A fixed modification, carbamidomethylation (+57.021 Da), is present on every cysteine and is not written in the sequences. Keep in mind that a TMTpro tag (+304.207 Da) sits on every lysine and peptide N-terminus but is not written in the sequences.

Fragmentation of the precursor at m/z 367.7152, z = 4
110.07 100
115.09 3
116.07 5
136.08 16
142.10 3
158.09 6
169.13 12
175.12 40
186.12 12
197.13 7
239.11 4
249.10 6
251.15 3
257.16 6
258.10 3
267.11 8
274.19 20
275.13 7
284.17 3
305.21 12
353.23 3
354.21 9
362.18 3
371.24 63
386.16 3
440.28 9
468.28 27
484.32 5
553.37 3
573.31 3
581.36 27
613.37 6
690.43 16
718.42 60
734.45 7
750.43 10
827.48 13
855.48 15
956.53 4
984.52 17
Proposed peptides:
1. YLHHELPVR 0.99
Modifications: only the fixed ones
Elemental formula: C62[13C]7H107N17[15N]2O16
Precursor error: -0.1 ppm
Bonds covered: 8 of 8
Protein: Protein-serine/threonine kinase (BCKDK, A0A9F2R6R3)
Position in protein: 98-106
Protein's organism: Python bivittatus
Measured neutral mass: 1466.832 Da
Order not shown by the fragments: none
Fragment annotation:
ion	m/z
immonium H	110.07
immonium Y	136.08
y(1)-NH3	158.09
int PV-CO	169.13
y(1)	175.12
y(3)²⁺	186.12
int PV	197.13
int HE-CO	239.11
int HE-H2O	249.10
int LH	251.15
y(2)-NH3	257.16
int HE	267.11
y(2)	274.19
int HH	275.13
whole tag	305.21
y(3)-H2O	353.23
y(3)-NH3	354.21
y(3)	371.24
a(1)	440.28
b(1)	468.28
y(4)	484.32
a(2)	553.37
b(2)	581.36
y(5)	613.37
a(3)	690.43
b(3)	718.42
y(6)	750.43
a(4)	827.48
b(4)	855.48
a(5)	956.53
b(5)	984.52

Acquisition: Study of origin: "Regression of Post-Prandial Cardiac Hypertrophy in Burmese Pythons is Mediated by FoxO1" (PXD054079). The analysed material came from Python bivittatus. The study asks how post-prandial cardiac hypertrophy in Burmese pythons regresses during fasting after a meal. Python ventricular tissue from several feeding timepoints (2 pythons per timepoint, 2 preparations per ventricle) was profiled by TMT-based proteomics alongside transcriptomics, and FoxO1 function was tested in cultured cardiomyocytes treated with post-fed python plasma. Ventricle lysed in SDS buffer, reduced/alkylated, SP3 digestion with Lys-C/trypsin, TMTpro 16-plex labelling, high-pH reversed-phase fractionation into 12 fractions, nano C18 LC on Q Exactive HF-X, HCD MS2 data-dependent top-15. Conditions of this sample: material: heart ventricle tissue; mixed: pooled feeding timepoints (TMT multiplex). Digestion enzyme: trypsin. The experiment used Q Exactive HF-X as its mass spectrometer. These are deconvoluted peaks, so an ion of higher charge, the precursor included, can appear at its 1+ m/z.